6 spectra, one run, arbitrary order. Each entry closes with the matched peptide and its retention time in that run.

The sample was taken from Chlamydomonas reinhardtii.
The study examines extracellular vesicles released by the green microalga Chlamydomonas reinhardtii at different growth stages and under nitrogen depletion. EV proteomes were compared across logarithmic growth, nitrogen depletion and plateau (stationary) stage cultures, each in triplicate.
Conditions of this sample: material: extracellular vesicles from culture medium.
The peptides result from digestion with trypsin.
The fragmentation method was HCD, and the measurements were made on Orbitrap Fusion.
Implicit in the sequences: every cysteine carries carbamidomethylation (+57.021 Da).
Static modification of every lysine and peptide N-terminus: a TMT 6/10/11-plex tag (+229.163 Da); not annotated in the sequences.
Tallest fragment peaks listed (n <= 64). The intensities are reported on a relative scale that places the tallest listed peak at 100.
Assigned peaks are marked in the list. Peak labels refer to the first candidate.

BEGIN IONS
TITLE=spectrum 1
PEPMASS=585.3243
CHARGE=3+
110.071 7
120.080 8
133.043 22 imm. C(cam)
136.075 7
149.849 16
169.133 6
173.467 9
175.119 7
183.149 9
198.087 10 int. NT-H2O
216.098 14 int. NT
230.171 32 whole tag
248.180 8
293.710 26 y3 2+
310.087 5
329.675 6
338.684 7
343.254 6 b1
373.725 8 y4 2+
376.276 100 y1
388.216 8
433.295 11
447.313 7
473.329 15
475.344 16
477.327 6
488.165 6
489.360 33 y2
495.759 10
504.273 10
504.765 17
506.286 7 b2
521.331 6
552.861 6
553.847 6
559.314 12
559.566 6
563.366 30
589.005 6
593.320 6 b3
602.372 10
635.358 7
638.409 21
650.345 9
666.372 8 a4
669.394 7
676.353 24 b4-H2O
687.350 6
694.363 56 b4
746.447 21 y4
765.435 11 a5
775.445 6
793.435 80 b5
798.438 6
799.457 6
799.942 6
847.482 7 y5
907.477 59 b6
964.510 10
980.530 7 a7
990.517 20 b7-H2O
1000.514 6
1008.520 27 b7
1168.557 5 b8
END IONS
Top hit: LM(diox)STVNTCPIK (very likely)
Retention time: 20.4 min

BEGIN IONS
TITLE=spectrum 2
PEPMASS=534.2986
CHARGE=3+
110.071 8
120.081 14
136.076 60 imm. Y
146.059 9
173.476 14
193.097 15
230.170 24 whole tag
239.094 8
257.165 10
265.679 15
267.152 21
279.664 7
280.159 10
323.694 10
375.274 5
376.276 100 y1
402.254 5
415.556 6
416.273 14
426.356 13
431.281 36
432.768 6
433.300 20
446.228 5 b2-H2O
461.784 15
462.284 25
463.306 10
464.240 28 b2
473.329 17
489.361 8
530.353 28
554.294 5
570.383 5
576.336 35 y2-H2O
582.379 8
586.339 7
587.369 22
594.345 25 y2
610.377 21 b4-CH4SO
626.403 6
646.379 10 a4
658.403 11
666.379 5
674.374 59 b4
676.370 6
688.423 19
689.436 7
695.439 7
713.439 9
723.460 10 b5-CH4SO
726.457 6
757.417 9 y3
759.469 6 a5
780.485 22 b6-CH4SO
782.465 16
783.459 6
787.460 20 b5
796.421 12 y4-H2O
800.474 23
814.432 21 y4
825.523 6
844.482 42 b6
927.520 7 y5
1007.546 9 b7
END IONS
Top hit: M(ox)SPILGYW(diox)K (very likely)
Retention time: 23.3 min

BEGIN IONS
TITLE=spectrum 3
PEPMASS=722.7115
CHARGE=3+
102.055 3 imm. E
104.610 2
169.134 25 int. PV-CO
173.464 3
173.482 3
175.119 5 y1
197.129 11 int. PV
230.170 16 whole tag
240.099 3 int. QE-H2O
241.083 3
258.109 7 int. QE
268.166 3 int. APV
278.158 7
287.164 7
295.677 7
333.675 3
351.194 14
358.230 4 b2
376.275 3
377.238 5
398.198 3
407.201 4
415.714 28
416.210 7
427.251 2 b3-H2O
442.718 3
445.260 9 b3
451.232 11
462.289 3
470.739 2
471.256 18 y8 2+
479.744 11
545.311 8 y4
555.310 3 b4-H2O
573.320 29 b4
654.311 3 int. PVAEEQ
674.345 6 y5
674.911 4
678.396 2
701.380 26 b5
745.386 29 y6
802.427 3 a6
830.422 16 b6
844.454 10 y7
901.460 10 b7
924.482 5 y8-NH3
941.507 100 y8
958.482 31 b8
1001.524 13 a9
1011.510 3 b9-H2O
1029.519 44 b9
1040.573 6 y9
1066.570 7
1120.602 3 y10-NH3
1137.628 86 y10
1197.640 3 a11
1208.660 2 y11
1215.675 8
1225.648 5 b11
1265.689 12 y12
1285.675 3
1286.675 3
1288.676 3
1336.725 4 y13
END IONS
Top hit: AGSQQEAGAPVPVAEEQLR (very likely)
Retention time: 17.9 min

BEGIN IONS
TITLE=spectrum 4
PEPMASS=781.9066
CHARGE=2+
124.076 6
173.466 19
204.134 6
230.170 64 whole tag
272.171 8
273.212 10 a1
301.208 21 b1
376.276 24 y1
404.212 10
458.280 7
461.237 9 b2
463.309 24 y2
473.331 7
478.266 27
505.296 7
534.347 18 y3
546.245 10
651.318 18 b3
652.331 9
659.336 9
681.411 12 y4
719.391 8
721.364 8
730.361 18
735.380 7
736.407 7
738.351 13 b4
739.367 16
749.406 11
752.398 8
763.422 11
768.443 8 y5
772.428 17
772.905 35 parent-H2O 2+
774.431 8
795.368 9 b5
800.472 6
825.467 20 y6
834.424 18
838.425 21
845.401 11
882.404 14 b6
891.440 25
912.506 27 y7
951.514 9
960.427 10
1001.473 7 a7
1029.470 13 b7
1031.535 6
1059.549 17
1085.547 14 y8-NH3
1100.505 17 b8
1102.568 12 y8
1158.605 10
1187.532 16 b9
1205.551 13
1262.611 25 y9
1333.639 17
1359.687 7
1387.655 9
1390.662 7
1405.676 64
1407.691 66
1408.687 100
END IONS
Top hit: ACW(kyn)SGSFASK (very likely)
Retention time: 19.6 min

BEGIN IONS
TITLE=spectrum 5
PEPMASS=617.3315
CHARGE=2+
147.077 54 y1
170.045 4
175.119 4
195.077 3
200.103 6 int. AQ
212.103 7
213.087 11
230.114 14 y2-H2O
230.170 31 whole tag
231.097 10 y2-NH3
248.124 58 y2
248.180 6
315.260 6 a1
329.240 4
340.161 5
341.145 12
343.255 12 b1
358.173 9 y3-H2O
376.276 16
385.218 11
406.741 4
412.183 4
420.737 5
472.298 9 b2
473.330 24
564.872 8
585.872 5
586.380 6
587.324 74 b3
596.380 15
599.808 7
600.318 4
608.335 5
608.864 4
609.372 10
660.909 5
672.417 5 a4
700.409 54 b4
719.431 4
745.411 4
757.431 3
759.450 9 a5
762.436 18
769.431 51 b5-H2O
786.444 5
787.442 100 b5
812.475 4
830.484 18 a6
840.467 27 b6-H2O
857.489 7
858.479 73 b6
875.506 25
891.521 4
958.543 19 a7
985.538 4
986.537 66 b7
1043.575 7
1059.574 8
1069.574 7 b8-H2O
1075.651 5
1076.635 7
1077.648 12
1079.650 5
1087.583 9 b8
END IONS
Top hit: IEDLSAQTQ (near certain)
Retention time: 17.4 min

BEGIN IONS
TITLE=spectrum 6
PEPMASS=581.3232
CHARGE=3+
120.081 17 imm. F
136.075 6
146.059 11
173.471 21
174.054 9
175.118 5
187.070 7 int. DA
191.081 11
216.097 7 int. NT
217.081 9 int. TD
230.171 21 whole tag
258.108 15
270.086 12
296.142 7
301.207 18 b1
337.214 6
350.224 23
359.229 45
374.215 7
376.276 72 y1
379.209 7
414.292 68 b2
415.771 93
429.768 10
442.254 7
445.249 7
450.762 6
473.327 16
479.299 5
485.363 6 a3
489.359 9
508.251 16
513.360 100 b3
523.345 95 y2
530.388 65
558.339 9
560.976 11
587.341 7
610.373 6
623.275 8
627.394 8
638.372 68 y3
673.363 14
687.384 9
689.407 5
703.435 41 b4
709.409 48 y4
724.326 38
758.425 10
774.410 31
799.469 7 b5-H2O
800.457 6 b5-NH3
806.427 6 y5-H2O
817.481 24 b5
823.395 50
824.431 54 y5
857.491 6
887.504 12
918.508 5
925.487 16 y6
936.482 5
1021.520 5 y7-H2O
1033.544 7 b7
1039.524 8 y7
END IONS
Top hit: ALVW(kyn)NTDADFK (very likely)
Retention time: 27.8 min